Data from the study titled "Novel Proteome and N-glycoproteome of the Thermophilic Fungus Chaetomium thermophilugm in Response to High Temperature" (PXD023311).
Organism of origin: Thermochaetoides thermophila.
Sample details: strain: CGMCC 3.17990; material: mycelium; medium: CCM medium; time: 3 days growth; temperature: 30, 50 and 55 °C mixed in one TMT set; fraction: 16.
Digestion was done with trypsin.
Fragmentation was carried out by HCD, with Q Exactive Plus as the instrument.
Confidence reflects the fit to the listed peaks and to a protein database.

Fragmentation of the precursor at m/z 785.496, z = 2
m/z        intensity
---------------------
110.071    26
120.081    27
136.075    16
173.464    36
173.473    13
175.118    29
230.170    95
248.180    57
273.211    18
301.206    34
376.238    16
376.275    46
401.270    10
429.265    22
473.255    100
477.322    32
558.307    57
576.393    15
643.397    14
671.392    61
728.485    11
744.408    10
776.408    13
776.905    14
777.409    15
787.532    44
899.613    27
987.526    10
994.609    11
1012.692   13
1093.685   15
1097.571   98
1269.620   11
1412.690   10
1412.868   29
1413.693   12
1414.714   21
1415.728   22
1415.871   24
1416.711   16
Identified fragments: 376.275 -> y1+; 477.322 -> y2+; 576.393 -> y3+; 899.613 -> y6+; 1012.692 -> y7+; 301.206 -> b1+; 429.265 -> b2+; 558.307 -> b3+; 671.392 -> b4+; 994.609 -> b7+; 1093.685 -> b8+; 273.211 -> a1+; 401.270 -> a2+; 643.397 -> a4+; 230.170 -> whole tag
Best match: (+229.16)-AQEILPLVTK(+229.16), probable
PTMs: a TMT 6/10/11-plex tag on the N-terminus and a TMT 6/10/11-plex tag on K10
Formula: C67[13C]8H130N14[15N]2O19
Calculated monoisotopic mass: 1568.9907 Da
Backbone bonds with an ion: 7 of 9
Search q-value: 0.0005
From protein: Uncharacterized protein (CTHT_0058820, G0SCY5)
Position in protein: 566-575